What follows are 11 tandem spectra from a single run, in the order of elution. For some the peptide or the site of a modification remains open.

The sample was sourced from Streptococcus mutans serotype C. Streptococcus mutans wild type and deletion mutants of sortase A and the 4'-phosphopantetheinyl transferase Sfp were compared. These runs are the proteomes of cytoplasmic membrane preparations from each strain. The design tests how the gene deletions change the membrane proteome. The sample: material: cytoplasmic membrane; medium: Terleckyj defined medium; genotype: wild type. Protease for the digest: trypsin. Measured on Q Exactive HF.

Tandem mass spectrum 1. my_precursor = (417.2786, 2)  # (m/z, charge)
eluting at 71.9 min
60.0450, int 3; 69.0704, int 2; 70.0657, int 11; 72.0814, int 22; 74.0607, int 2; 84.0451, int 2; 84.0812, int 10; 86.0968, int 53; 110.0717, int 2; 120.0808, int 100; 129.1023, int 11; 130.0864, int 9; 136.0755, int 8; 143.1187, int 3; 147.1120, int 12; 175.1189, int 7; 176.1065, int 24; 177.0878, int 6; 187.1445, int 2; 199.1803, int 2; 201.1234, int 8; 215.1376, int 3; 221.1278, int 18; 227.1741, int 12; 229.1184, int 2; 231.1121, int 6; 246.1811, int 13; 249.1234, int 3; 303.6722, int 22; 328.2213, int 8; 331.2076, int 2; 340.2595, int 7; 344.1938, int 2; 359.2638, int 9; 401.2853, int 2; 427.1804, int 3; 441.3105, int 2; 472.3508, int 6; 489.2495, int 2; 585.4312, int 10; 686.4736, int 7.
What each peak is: 147.1120 y1 +K, 246.1811 y2 +V, 359.2638 y3 +L, 472.3508 y4 +I, 585.4312 y5 +L, 686.4736 y6 +T, 249.1234 b2 +FT, 129.1023 y1-H2O, 130.0864 y1-NH3, 231.1121 b2-H2O, 344.1938 b3-H2O, 221.1278 a2, 187.1445 internal-TL-CO, 199.1803 internal-LI-CO, 215.1376 internal-TL, 227.1741 internal-LI, 328.2213 internal-TLI, 340.2595 internal-LIL, 72.0814 imm. V, 74.0607 imm. T, 84.0812 imm. K-NH3, 86.0968 imm. L/I, 120.0808 imm. F
Best candidate: FTLILVK 0.99

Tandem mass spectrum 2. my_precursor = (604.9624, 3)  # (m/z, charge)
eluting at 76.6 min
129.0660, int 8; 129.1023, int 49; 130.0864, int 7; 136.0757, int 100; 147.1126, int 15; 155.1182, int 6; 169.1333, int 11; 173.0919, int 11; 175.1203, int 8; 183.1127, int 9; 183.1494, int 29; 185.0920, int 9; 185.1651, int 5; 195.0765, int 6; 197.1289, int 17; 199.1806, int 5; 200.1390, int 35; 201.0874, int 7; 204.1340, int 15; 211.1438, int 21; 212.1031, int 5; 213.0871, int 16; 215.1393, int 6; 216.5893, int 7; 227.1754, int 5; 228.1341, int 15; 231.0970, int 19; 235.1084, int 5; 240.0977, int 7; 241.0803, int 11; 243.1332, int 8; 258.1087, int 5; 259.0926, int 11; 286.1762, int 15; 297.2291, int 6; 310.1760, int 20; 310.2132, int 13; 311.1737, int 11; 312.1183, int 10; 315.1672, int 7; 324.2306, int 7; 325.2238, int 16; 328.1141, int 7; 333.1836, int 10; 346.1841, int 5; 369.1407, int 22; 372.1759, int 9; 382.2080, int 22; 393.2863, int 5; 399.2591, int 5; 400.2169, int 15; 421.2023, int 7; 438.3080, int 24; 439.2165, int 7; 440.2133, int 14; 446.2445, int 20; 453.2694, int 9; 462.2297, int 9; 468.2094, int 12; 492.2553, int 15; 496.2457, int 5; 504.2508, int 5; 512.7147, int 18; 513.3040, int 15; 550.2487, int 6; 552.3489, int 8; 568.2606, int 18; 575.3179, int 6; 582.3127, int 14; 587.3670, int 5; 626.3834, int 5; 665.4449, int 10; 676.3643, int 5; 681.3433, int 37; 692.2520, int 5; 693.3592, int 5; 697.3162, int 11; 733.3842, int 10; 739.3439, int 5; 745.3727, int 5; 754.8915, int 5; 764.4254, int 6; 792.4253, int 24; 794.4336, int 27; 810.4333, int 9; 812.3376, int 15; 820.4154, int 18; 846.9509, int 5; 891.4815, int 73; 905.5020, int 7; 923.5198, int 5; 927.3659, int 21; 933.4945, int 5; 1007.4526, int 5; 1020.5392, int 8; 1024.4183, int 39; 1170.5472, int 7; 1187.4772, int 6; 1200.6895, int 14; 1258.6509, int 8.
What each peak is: 147.1126 y1 +K, 204.1340 y2 +G, 496.2457 y4 +YE, 697.3162 y6 +SN, 812.3376 y7 +D, 927.3659 y8 +D, 1024.4183 y9 +P, 512.7147 y9++, 1187.4772 y10 +Y, 228.1341 b2 +NI, 400.2169 b4 +TA, 513.3040 b5 +I, 626.3834 b6 +L, 129.1023 y1-H2O, 130.0864 y1-NH3, 315.1672 y3-H2O, 311.1737 b3-H2O, 382.2080 b4-H2O, 200.1390 a2, 286.1762 internal-ITA, 328.1141 internal-PDD, 399.2591 internal-ITAI, 692.2520 internal-PDDSNY, 136.0757 imm. Y
Best candidate: NITAILYPDDSNYEGK 0.99
Probably mixed in: EGAEQIVAIHITHSLSGTLEASR, 4+, precursor 605.57. Ions: 175.1203 y1, 258.1087 b3, 462.2297 y4, 575.3179 y5, 676.3643 y6, 733.3842 y7, 820.4154 y8, 933.4945 y9

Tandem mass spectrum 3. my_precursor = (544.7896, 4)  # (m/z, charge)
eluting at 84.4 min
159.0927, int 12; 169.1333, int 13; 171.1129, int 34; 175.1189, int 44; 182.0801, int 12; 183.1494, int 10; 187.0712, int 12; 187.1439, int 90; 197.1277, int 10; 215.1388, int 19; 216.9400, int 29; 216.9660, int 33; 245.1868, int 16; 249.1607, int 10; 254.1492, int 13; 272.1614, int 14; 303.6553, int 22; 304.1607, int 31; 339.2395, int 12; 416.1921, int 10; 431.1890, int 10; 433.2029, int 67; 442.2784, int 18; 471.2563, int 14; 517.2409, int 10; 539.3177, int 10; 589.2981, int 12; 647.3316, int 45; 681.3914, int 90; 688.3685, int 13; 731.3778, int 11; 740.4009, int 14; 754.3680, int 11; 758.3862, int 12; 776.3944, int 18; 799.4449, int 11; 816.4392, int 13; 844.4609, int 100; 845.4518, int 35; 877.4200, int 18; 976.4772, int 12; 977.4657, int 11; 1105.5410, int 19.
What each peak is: 175.1189 y1 +R, 304.1607 y2 +E, 433.2029 y3 +E, 647.3316 y5 +TL, 877.4200 y7 +TE, 976.4772 y8 +V, 1105.5410 y9 +E, 171.1129 b2 +GL, 272.1614 b3 +T, 254.1492 b3-H2O, 539.3177 b6-H2O
Best candidate: GLTITAITDGKEVTETLEER 0.90

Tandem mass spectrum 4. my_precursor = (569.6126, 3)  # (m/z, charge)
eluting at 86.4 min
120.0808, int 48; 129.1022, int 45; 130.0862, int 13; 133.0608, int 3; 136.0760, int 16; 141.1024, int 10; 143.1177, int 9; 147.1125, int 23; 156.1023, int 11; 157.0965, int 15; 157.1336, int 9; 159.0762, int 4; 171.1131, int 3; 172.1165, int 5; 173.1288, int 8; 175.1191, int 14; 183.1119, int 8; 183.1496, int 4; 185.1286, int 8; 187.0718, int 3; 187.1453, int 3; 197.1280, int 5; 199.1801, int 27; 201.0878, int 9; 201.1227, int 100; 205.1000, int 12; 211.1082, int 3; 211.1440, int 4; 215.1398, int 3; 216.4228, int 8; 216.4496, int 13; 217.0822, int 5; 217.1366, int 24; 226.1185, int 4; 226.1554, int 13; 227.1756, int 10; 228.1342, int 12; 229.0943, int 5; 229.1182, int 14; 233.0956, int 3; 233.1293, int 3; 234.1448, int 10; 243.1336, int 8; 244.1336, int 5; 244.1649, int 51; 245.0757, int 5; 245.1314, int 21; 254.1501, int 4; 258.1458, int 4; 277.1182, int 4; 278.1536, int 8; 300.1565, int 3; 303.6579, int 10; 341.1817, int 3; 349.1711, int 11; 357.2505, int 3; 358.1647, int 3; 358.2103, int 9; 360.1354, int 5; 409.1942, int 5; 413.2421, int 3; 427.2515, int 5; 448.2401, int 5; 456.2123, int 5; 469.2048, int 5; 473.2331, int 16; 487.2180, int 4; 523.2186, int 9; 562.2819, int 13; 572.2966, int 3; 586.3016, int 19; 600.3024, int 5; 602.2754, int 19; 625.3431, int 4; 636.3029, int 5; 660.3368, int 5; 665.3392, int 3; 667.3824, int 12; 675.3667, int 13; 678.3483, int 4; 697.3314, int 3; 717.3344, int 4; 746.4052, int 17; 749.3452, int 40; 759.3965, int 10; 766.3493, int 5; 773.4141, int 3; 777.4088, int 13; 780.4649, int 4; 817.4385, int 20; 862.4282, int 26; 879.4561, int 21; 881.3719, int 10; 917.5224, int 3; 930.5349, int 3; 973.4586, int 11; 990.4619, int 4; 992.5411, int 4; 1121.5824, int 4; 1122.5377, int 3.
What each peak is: 147.1125 y1 +K, 244.1649 y2 +P, 473.2331 y4 +DN, 602.2754 y5 +E, 749.3452 y6 +F, 862.4282 y7 +L, 245.1314 b2 +ML, 586.3016 b5 +INN, 717.3344 b6 +M, 129.1022 y1-H2O, 130.0862 y1-NH3, 226.1554 y2-H2O, 341.1817 y3-NH3, 456.2123 y4-NH3, 973.4586 y8-NH3, 217.1366 a2, 360.1354 internal-NNM, 120.0808 imm. F
Best candidate: MLINNMQLFEDNPK 0.99
Probably mixed in: LIEAVAETDEDLMMK, 3+, precursor 569.94. Ions: 227.1756 b2, 278.1536 y2, 409.1942 y3, 427.2515 b4, 766.3493 y6, 881.3719 y7

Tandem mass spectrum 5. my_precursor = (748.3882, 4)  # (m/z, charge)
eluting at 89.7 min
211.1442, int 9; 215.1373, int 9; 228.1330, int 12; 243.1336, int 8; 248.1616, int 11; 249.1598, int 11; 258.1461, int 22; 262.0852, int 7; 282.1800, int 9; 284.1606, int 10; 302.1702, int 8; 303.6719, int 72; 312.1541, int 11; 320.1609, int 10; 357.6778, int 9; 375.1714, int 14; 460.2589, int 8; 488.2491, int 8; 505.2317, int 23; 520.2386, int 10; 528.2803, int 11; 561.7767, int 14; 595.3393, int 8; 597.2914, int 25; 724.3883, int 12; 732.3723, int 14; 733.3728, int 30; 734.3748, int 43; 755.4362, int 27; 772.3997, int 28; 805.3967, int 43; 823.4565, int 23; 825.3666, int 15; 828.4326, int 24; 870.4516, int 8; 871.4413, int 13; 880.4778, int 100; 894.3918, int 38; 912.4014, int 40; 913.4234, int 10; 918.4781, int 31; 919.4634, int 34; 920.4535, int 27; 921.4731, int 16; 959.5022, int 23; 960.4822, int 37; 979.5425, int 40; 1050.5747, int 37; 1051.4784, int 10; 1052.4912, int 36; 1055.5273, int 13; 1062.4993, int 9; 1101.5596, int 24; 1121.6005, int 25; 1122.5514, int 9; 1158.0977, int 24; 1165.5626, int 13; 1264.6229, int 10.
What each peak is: 805.3967 y7, 918.4781 y8 +L, 1055.5273 y9 +H, 528.2803 y9++, 732.3723 y13++, 1101.5596 y20++, 1158.0977 y21++ +I, 772.3997 y21+++, 302.1702 b3 +STL, 258.1461 y2-H2O, 284.1606 b3-H2O, 828.4326 b8-H2O, 959.5022 b18-H2O++, 488.2491 internal-LM(+15.99)NI
Best candidate: STLM(+15.99)NIIGLLDRPSSGTYHLSQQSVEK 0.90

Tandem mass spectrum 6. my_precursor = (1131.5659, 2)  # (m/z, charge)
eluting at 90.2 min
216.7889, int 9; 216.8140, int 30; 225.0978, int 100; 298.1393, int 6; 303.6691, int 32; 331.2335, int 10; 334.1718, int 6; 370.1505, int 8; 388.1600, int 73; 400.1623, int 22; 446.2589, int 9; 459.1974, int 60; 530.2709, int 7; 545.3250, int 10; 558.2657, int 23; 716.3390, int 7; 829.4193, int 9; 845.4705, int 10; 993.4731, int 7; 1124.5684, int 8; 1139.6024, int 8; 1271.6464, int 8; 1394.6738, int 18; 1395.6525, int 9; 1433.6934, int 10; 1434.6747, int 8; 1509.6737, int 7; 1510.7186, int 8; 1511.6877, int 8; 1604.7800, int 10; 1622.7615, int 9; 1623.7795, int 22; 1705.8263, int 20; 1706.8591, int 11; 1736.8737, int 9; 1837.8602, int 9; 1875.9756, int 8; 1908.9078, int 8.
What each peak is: 331.2335 y3 +IAK, 446.2589 y4 +D, 545.3250 y5 +V, 845.4705 y8 +NSV, 1433.6934 y12, 225.0978 b2 +SH, 388.1600 b3 +Y, 459.1974 b4 +A, 558.2657 b5 +V, 716.3390 b7 +TG, 829.4193 b8 +L, 370.1505 b3-H2O, 530.2709 a5
Best candidate: SHYAVTGLYFYDNSVVDIAK 0.90

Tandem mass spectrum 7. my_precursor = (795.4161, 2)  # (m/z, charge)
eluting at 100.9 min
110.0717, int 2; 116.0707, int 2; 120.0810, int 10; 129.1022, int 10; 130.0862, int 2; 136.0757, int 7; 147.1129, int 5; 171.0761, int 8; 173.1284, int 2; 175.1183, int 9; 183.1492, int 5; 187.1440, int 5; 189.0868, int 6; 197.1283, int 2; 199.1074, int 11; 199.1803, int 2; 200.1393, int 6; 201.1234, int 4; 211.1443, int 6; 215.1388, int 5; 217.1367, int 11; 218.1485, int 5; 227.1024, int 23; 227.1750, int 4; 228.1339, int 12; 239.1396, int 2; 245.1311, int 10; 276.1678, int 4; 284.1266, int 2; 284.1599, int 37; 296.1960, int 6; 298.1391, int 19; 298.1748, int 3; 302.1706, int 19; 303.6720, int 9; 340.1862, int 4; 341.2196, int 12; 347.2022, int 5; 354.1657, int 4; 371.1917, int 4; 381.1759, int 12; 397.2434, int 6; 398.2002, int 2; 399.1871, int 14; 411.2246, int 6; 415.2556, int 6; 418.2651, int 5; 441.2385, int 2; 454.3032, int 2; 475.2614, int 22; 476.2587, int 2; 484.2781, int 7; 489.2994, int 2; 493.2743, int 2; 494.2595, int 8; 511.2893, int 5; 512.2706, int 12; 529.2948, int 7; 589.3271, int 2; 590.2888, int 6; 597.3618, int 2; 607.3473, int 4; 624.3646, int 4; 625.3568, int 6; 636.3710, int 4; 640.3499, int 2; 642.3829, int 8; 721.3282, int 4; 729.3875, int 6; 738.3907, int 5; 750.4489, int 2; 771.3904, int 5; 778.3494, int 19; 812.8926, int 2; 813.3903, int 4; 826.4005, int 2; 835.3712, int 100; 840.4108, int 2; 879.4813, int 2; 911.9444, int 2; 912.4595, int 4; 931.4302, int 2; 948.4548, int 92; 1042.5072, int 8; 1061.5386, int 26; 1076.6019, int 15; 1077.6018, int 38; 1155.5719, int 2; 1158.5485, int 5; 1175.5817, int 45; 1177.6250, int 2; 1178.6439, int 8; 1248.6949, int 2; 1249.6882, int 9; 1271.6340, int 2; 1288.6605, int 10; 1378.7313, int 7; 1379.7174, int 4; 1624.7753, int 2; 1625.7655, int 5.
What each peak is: 175.1183 y1 +R, 276.1678 y2 +T, 347.2022 y3 +A, 475.2614 y4 +Q, 590.2888 y5 +D, 721.3282 y6 +M, 778.3494 y7 +G, 835.3712 y8 +G, 948.4548 y9 +L, 1061.5386 y10 +I, 1175.5817 y11 +N, 1288.6605 y12 +L, 189.0868 b2 +ST, 302.1706 b3 +L, 415.2556 b4 +L, 529.2948 b5 +N, 642.3829 b6 +I, 931.4302 y9-NH3, 1158.5485 y11-NH3, 1271.6340 y12-NH3, 171.0761 b2-H2O, 284.1599 b3-H2O, 397.2434 b4-H2O, 511.2893 b5-H2O, 512.2706 b5-NH3, 624.3646 b6-H2O, 625.3568 b6-NH3, 187.1440 internal-TL-CO, 197.1283 internal-TL-H2O, 199.1803 internal-LL-CO, 200.1393 internal-LN-CO, 215.1388 internal-TL, 227.1750 internal-LL, 228.1339 internal-LN, 341.2196 internal-LLN, 454.3032 internal-LLNI
Best candidate: STLLNILGGMDQATR 0.99
Probably mixed in: IPEATPTELFASLAK, 2+, precursor 794.43. Ions: 147.1129 y1, 211.1443 b2, 218.1485 y2, 340.1862 b3, 411.2246 b4, 418.2651 y4, 489.2994 y5, 636.3710 y6, 1076.6019 y10

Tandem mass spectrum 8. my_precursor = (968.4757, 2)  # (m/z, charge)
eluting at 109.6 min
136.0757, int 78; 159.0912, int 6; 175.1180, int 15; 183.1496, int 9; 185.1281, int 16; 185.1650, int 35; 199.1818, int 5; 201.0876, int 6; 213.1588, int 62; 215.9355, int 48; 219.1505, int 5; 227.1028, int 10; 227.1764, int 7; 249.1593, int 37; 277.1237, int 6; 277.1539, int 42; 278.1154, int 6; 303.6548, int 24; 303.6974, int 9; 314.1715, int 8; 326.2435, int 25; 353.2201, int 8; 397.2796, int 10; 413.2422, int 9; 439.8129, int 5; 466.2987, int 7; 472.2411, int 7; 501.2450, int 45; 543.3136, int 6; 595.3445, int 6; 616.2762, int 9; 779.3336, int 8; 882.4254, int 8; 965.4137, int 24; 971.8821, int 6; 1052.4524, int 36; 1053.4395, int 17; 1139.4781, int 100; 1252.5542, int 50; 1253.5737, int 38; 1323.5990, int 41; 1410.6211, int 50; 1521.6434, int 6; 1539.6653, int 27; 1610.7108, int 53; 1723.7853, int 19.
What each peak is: 175.1180 y1 +R, 501.2450 y3 +YY, 616.2762 y4 +D, 779.3336 y5 +Y, 965.4137 y6 +W, 1052.4524 y7 +S, 1139.4781 y8 +S, 1252.5542 y9 +I, 1323.5990 y10 +A, 1410.6211 y11 +S, 1539.6653 y12 +E, 1610.7108 y13 +A, 1723.7853 y14 +I, 213.1588 b2 +VI, 326.2435 b3 +I, 397.2796 b4 +A, 595.3445 b6-H2O, 185.1650 a2, 185.1281 internal-IA, 199.1818 internal-II-CO, 201.0876 internal-AE, 227.1764 internal-II, 314.1715 internal-IAE, 136.0757 imm. Y, 159.0912 imm. W
Best candidate: VIIAESAISSWYDYYR 0.99

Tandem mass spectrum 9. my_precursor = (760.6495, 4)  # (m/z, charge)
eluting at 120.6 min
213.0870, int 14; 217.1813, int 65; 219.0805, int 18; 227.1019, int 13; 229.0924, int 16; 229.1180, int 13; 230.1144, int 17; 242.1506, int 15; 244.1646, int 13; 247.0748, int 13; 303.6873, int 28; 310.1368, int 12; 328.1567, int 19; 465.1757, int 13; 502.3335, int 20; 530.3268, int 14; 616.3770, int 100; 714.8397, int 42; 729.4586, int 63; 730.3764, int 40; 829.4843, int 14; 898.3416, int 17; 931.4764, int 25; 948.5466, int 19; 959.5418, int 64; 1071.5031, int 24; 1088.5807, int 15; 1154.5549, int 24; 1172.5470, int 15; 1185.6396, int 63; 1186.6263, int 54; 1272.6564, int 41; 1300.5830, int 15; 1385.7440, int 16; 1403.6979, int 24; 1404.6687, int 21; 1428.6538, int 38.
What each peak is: 502.3335 y4, 616.3770 y5 +N, 729.4586 y6 +I, 959.5418 y8 +TE, 1088.5807 y9 +E, 1185.6396 y10 +P, 1272.6564 y11 +S, 1385.7440 y12 +L, 1071.5031 b9, 1172.5470 b10 +T, 1300.5830 b11 +Q, 1428.6538 b12 +Q, 714.8397 b12++, 1154.5549 b10-H2O, 227.1019 internal-PE
Best candidate: LFDTNHETITQQIILSPETEINTILR 0.90

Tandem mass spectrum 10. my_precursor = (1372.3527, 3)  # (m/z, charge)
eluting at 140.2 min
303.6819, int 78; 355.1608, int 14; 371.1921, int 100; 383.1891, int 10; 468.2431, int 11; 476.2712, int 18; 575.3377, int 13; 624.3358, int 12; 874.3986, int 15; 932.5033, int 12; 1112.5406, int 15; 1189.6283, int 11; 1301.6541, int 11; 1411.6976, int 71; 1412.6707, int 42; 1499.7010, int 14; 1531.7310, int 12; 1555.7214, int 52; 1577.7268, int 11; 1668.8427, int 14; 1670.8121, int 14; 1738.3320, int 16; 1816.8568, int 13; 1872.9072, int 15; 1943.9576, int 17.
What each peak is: 476.2712 y4, 575.3377 y5 +V, 1112.5406 y9, 1411.6976 y12 +PAM, 1555.7214 y14 +GS, 1668.8427 y15 +I, 1872.9072 y17 +GF, 1943.9576 y18 +A, 371.1921 b3 +IEQ, 624.3358 b6-H2O, 355.1608 internal-PQE, 468.2431 internal-PQEL
Best candidate: IEQIGTPQELYNEPANKFVAGFIGSPAMNFFEVTVEK 0.90

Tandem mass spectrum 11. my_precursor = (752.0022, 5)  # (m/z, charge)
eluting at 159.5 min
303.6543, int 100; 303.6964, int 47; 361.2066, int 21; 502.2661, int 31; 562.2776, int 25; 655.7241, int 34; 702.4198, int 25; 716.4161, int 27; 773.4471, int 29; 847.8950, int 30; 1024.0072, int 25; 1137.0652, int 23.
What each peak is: 361.2066 y3 +VDK, 716.4161 y6 +LEI, 562.2776 b5
Best candidate: RGNYAIEGINELRDEVDTLLIISNNNLLEIVDK 0.60